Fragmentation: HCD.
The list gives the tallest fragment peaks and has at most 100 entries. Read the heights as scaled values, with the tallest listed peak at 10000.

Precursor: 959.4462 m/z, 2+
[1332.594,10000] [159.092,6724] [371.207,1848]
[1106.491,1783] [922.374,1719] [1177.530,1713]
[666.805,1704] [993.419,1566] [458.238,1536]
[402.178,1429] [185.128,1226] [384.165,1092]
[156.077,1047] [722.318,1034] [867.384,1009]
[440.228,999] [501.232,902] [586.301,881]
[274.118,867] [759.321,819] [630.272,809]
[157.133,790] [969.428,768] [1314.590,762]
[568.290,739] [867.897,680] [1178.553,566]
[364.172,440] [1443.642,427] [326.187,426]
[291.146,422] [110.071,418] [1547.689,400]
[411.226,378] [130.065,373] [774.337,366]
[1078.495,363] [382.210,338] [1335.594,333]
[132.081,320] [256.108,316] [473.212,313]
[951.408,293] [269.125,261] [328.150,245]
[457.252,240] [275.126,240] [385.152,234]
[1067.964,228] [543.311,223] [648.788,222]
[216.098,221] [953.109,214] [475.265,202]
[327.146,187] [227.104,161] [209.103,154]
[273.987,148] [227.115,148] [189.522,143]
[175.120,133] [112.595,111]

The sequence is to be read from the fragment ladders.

For precursor m/z 959.4462 and charge 2+: neutral mass 1916.878 Da.

For the y series, read from the C-terminus and start from water plus a proton (19.018):
y1 156.077: +137.059 = H
y2 227.115: +71.038 = A
y3 364.172: +137.057 = H
y4 501.232: +137.060 = H
y5 630.272: +129.040 = E
y6 759.321: +129.049 = E
y7 922.374: +163.053 = Y
y8 993.419: +71.045 = A
y9 1106.491: +113.072 = L/I
y11 1332.594: +226.103 = perhaps E + P (order unknown)
y13 1547.689: +215.095 = perhaps N + T, or Q + S (order unknown)
End of the y ladder to MH+: 370.20 = a gap, left open

b fragments, read from the N-terminus, starting with one proton (1.007):
b2 185.128: +184.121 = perhaps A + L/I (order unknown)
b3 371.207: +186.079 = W
b4 458.238: +87.031 = S
b5 586.301: +128.063 = Q

Reading, N- to C-terminus: [184.121 Da]WSQ[226.103 Da]LAYEEHHAH (unresolved stretches are given as masses). I and L are not distinguished.

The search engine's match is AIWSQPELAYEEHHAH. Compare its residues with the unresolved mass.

AI accounts for the 184.121 gap (calc. 184.121).
PE accounts for the 226.103 gap (calc. 226.095).
Peptide mass: 1916.881 Da (calculated).

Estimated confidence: 99%
Fragment assignments: immonium H = 110.07, y1 = 156.08, a2 = 157.13, immonium W = 159.09, b2 = 185.13, y2-H2O = 209.10, internal-SQ = 216.10, internal-PE = 227.10, y2 = 227.12, internal-WS-H2O = 256.11, internal-WS = 274.12, internal-HH = 275.13, y3 = 364.17, b3 = 371.21, internal-WSQ-H2O = 384.17, internal-WSQ = 402.18, internal-PELA = 411.23, b4-H2O = 440.23, b4 = 458.24, y4 = 501.23, b5-H2O = 568.29, b5 = 586.30, y5 = 630.27, y11^2+ = 666.81, y12-NH3^2+ = 722.32, y6 = 759.32, y13^2+ = 774.34, y14^2+ = 867.38, y7 = 922.37, y8 = 993.42, y9 = 1106.49, y11-H2O = 1314.59, y11 = 1332.59, y12-NH3 = 1443.64, y13 = 1547.69